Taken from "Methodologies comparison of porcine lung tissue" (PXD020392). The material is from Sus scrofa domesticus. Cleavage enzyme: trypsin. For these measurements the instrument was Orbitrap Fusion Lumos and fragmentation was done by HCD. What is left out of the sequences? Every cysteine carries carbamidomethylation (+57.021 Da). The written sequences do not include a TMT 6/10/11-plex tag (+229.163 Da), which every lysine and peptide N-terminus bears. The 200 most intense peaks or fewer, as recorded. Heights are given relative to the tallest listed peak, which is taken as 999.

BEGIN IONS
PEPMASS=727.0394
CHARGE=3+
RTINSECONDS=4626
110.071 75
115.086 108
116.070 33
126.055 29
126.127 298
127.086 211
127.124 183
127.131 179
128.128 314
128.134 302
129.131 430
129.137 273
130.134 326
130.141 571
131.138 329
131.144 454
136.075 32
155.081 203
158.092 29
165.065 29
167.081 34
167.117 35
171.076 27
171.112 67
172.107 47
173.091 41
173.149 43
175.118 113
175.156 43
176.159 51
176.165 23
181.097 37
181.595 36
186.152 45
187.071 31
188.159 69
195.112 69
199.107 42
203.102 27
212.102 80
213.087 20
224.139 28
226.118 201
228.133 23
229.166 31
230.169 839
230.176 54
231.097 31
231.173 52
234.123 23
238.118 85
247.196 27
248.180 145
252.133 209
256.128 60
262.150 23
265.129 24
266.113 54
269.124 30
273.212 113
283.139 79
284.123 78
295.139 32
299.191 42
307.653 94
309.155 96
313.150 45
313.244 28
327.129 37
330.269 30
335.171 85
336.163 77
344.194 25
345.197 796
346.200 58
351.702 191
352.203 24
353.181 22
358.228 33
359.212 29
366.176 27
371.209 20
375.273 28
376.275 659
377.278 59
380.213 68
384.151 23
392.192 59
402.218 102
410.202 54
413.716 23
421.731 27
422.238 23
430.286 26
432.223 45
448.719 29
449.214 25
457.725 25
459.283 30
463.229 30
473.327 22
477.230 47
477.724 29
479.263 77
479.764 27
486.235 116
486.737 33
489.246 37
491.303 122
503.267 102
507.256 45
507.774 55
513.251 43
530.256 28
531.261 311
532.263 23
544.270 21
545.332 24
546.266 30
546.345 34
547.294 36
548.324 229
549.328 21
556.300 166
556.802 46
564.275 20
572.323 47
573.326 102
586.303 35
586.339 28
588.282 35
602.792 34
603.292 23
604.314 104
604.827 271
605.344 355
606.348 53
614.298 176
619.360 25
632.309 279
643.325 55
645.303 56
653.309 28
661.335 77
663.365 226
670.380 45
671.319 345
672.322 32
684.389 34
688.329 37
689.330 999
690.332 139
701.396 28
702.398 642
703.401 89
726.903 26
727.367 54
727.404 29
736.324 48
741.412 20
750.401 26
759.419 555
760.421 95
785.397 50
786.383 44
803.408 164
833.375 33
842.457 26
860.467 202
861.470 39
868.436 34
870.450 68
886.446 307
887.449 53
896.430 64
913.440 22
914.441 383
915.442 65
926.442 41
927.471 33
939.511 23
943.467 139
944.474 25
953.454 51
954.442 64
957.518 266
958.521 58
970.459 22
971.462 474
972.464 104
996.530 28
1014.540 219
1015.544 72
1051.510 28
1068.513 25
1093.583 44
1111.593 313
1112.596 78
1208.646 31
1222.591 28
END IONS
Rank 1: N(deam)GETGPQGPPGPTGPGGDK
Est. probability: 99%
Bond coverage: 18 of 18
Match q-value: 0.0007
From protein: Collagen type III alpha 1 chain (COL3A1, A0A8D2BLC3)
Organism: Sus scrofa
Neutral mass: 2178.096 Da
Order taken from the database: none
Labelled peaks:
689.330  b(5)
230.169  intact tag
345.197  b(1)
376.275  y(1)
702.398  y(5)
130.141  reporter
759.419  y(6)
971.462  b(8)
131.144  reporter
129.131  reporter
914.441  b(7)
605.344  y(4)
671.319  b(5)-H2O
131.138  reporter
130.134  reporter
128.128  reporter
1111.593  y(10)
531.261  b(3)
886.446  a(7)
128.134  reporter
126.127  reporter
632.309  b(4)
129.137  reporter
604.827  y(11) 2+
957.518  y(8)
548.324  y(3)
1014.540  y(9)
127.086  int GP-CO
252.133  int GPP
155.081  int GP
860.467  y(7)
226.118  int PQ
351.702  y(5) 2+
127.124  reporter
127.131  reporter
614.298  b(4)-H2O
556.300  y(10) 2+
943.467  a(8)
690.332  b(5) 13C
491.303  y(2)
604.314  a(4)
972.464  b(8) 13C
402.218  b(2)
503.267  a(3)
309.155  int GPPG
760.421  y(6) 13C
703.401  y(5) 13C
238.118  int TGP-H2O
212.102  int GPG
283.139  int GPQ
1112.596  y(10) 13C
661.335  a(5)
479.263  y(8) 2+
1015.544  y(9) 13C
195.112  int PP
380.213  y(6) 2+
171.112  int PT-CO
915.442  b(7) 13C
954.442  b(8)-NH3
896.430  b(7)-H2O
256.128  int TGP
377.278  y(1) 13C
958.521  y(8) 13C
346.200  b(1) 13C
507.774  y(9) 2+
410.202  int PGPTG
606.348  y(4) 13C
887.449  a(7) 13C
231.173  intact tag 13C
953.454  b(8)-H2O
556.802  y(10) 2+ 13C
313.150  int GPTG
507.256  int PPGPTG
786.383  b(6)
1093.583  y(10)-H2O
513.251  b(3)-H2O
199.107  int PT
861.470  y(7) 13C
327.129  int PGGD
181.097  int PT-H2O
547.294  y(10)-H2O 2+
167.117  int PP-CO
684.389  y(5)-H2O
672.322  b(5)-H2O 13C
1208.646  y(11)
187.071  int GE
231.097  int ET
269.124  int GPGG
996.530  y(9)-H2O
1222.591  b(11)
421.731  y(7)-H2O 2+
479.764  y(8) 2+ 13C
203.102  int ET-CO
842.457  y(7)-H2O
1068.513  b(9)
944.474  a(8) 13C
352.203  y(5) 2+ 13C
939.511  y(8)-H2O
532.263  b(3) 13C
353.181  int PGPT
549.328  y(3) 13C
741.412  y(6)-H2O
213.087  int ET-H2O
371.209  y(6)-H2O 2+